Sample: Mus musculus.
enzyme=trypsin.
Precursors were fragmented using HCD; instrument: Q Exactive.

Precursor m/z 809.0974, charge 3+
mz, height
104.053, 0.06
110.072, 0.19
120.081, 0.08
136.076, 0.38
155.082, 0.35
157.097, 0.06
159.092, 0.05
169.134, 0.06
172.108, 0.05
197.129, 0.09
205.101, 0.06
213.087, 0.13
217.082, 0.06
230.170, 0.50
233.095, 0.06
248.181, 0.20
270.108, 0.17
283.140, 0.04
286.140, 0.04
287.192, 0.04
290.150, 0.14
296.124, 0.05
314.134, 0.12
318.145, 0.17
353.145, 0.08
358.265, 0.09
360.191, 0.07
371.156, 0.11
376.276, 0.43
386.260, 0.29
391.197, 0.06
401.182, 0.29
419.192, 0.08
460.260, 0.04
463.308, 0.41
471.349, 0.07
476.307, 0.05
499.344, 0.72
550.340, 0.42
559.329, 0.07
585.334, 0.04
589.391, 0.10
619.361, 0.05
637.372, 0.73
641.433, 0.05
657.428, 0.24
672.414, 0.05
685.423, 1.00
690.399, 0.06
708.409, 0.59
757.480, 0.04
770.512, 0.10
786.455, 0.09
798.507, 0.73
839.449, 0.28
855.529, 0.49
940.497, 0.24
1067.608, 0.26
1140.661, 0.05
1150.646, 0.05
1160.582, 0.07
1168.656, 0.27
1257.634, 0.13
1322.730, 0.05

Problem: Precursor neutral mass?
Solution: Take the m/z, subtract 1.00728, multiply what remains by 3, and you get 2424.270 Da.

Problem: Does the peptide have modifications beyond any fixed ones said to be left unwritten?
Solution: Yes, it is modified: a TMT 6/10/11-plex tag on the N-terminus and a TMT 6/10/11-plex tag on K19.

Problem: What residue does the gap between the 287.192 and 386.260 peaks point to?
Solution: The observed gap, 99.068, agrees with the residue mass of valine (V), 99.068.

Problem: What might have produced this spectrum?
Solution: (+229.16)-GVLWIGPDTPGYTMASSSK(+229.16)
Confidence: 99%

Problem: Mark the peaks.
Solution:
ion	m/z
y1+	376.276
y2+	463.308
y3+	550.340
y4+	637.372
y5+	708.409
y6+	839.449
y7+	940.497
y9+	1160.582
y10+	1257.634
b1+	287.192
b2+	386.260
b3+	499.344
b4+	685.423
b5+	798.507
b6+	855.529
b8+	1067.608
b9+	1168.656
b11+	1322.730
y4-H2O+	619.361
y5-H2O+	690.399
b9-H2O+	1150.646
a2+	358.265
a3+	471.349
a4+	657.428
a5+	770.512
a9+	1140.661
internal GP	155.082
internal TM-CO	205.101
internal PD	213.087
internal DT	217.082
internal TM	233.095
internal GPD	270.108
internal PDT-H2O	296.124
internal PDT	314.134
internal PGY	318.145
internal GPDT	371.156
internal TPGY	419.192
immonium M	104.053
immonium Y	136.076
immonium W	159.092
cleaved tag	230.170

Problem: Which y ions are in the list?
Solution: y1, y2, y3, y4, y5, y6, y7, y9 and y10.

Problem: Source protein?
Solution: Obscurin (Obscn, A2AAJ9), residues 6361 to 6379.